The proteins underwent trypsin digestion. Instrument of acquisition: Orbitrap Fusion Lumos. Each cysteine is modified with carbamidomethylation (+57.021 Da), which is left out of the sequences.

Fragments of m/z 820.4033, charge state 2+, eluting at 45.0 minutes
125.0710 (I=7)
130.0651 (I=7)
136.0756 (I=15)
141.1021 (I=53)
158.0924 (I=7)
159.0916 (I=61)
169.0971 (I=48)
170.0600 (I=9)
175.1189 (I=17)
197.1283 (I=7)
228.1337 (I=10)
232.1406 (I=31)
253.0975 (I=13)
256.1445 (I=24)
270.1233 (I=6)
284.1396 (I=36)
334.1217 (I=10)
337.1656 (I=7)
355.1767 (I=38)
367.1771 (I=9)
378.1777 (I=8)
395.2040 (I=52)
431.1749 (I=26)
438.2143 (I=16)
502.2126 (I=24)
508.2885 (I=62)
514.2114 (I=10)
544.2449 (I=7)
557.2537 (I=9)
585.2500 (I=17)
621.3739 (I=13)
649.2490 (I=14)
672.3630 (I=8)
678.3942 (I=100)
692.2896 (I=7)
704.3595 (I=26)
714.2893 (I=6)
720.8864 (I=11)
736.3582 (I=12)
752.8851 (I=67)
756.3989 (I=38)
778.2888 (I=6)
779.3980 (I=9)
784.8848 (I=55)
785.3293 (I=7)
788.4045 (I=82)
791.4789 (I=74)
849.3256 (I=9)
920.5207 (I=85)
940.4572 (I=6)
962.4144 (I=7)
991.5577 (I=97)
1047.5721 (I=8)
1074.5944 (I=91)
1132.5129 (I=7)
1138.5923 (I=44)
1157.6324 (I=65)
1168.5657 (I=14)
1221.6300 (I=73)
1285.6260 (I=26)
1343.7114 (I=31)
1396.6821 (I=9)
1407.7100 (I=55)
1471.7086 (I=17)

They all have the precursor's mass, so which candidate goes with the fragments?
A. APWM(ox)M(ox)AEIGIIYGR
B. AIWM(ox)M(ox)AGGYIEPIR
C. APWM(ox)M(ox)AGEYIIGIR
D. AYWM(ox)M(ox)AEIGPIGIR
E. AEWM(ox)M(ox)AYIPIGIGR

Choice A, APWM(ox)M(ox)AEIGIIYGR.

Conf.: secure, 99%
Assigned peaks: y6 678.3942, y9 991.5577, y10-CH4SO 1074.5944, y8 920.5207, prec-CH4SO++ 788.4045, y7 791.4789, y11-CH4SO 1221.6300, y13-CH4SO++ 752.8851, y4 508.2885, imm(W) 159.0916, y13++ 784.8848, y12-CH4SO 1407.7100, a2 141.1021, y3 395.2040, b2 169.0971, y10 1138.5923, b3 355.1767, int(PW) 284.1396, y2 232.1406, int(PWM(ox)) 431.1749, y11 1285.6260, y12-CH4SO++ 704.3595, int(PW-CO) 256.1445, b4 502.2126, y1 175.1189, b5-CH4SO 585.2500, y12 1471.7086, b4-CH4SO 438.2143, imm(Y) 136.0756, b5 649.2490, y5 621.3739, y12++ 736.3582, int(WM(ox)) 334.1217, b7 849.3256, y3-NH3 378.1777, b10 1132.5129, b8 962.4144, y1-NH3 158.0924, b3-H2O 337.1656, b7-CH4SO 785.3293, int(PWM(ox)M(ox)AE) 778.2888